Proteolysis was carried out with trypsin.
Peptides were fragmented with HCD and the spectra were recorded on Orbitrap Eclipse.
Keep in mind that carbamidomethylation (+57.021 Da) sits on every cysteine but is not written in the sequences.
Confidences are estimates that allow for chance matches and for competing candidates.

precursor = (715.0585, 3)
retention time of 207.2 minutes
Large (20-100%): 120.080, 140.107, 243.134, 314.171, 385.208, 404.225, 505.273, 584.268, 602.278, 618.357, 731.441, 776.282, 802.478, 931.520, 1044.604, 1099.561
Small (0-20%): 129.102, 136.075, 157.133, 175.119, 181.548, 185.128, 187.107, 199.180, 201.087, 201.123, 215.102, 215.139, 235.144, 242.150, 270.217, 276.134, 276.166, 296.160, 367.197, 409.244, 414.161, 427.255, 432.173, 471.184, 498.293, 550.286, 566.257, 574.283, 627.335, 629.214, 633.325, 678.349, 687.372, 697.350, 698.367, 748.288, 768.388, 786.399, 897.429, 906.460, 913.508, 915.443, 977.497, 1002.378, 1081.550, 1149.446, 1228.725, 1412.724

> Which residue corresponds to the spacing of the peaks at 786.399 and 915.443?
Observed 129.044, residue mass 129.043, matched to glutamate (E).

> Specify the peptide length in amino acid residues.
The peptide is 20 residues long.

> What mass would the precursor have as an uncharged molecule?
That works out to 2142.154 Da: (m/z − 1.00728) × 3.

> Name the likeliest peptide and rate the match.
SGGTEGLLAEK(+56.03)LEALITQTR, 0.90

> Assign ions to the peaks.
{"157.133": "LA-CO internal", "175.119": "y1", "185.128": "LA internal", "201.087": "AE internal", "215.139": "IT internal", "243.134": "LE internal", "276.166": "y2", "296.160": "EK(+56.03)-H2O internal", "314.171": "EK(+56.03) internal", "367.197": "AEK(+56.03)-H2O internal", "385.208": "AEK(+56.03) internal", "404.225": "y3", "409.244": "EK(+56.03)L-H2O internal", "414.161": "b5-H2O", "427.255": "EK(+56.03)L internal", "432.173": "b5", "471.184": "b6-H2O", "498.293": "LAEK(+56.03) internal", "505.273": "y4", "550.286": "b11^2+", "574.283": "a7", "584.268": "b7-H2O", "602.278": "b7", "618.357": "y5", "697.350": "b8-H2O", "731.441": "y6", "768.388": "b9-H2O", "786.399": "b9", "802.478": "y7", "897.429": "b10-H2O", "913.508": "y8-H2O", "915.443": "b10", "931.520": "y8", "1044.604": "y9", "1081.550": "b11-H2O", "1099.561": "b11", "1228.725": "y10", "1412.724": "b14"}

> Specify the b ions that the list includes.
b5, b7, b9, b10, b11 and b14.